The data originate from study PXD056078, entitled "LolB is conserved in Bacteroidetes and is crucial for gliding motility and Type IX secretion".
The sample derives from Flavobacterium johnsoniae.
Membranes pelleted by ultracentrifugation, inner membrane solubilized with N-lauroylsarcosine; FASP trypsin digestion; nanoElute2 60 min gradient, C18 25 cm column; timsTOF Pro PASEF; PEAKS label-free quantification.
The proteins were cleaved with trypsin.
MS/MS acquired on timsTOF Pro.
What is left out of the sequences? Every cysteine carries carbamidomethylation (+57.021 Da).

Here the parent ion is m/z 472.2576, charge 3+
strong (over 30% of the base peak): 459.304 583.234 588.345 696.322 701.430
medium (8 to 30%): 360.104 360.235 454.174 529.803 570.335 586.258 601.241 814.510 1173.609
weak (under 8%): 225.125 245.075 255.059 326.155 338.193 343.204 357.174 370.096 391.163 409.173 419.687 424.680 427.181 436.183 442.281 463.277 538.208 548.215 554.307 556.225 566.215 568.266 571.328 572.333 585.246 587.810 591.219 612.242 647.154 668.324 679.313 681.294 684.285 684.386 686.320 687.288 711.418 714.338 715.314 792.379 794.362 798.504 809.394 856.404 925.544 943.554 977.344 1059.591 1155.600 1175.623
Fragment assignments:
b2-NH3 225.125
internal-DE 245.075
y3-NH3 343.204
b3 357.174
internal-DDE 360.104
y3 360.235
y4-NH3 442.281
y4 459.304
y8-H2O++ 463.277
y5-H2O 570.335
b5-H2O 583.234
y5 588.345
b5 601.241
b6-H2O 696.322
y6 701.430
b6 714.338
b7-H2O 809.394
y7 814.510
y8-H2O 925.544
y8 943.554
y10-H2O 1155.600
y10 1173.609
Peptide: QIDDEIIEVGKR [confident, 99%]
Modifications: none
Error: +3.3 ppm
Explained intensity: 72%
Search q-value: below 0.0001
Protein's organism: Flavobacterium johnsoniae
Measured neutral mass: 1413.751 Da
Stretches of unproven order: Q1-I2, G10-R12